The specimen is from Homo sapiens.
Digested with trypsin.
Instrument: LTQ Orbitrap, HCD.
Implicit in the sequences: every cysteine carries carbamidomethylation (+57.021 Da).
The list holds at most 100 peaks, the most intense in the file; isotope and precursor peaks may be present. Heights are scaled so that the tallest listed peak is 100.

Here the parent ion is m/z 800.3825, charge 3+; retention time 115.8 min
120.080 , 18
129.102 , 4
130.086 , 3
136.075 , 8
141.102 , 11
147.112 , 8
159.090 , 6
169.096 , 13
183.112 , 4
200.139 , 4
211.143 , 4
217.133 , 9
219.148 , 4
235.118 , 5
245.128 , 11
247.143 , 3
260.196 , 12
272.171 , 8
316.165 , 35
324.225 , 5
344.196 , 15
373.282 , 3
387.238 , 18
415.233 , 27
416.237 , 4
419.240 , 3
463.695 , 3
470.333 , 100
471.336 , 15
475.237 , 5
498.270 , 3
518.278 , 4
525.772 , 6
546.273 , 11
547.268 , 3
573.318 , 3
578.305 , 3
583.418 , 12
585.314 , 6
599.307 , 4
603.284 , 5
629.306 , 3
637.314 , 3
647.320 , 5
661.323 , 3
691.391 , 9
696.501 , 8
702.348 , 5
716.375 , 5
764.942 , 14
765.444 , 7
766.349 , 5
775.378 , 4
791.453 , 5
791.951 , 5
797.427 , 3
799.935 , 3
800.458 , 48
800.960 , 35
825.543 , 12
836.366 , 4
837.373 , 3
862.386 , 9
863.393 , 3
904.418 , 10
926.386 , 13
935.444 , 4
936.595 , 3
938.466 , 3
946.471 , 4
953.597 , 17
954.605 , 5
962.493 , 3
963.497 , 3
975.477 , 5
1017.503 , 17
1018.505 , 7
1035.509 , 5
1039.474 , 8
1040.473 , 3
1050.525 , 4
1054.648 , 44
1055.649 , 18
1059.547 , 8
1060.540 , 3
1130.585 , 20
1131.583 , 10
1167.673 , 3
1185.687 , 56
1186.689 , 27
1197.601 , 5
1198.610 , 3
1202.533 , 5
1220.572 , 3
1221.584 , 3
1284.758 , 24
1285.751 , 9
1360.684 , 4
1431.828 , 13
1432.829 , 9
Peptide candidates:
* PFVPHIPFDFYLCEM[Oxidation]AFPR	confident
Modifications: oxidation on M15
Intensity explained: 16%
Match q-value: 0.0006
From protein: Interleukin enhancer-binding factor 2 (ILF2, Q12905)
Precursor neutral mass: 2398.126 Da
Order taken from the database: P1-F2, P4-H5, P7-D9, M15-A16, P18-R19
Ions assigned:
120.080 immonium F
344.196 b3
926.386 y7
245.128 b2
217.133 a2
691.391 b6
862.386 y7-CH4SO
136.075 immonium Y
272.171 y2
1039.474 y8
525.772 b9^2+
766.349 y6
1202.533 y9
1197.601 b10
599.307 b10^2+
1050.525 b9
1360.684 b11
863.393 y7-CH4SO iso1
578.305 b5
1198.610 b10 iso1
1040.473 y8 iso1
463.695 y7^2+
419.240 y3
637.314 y5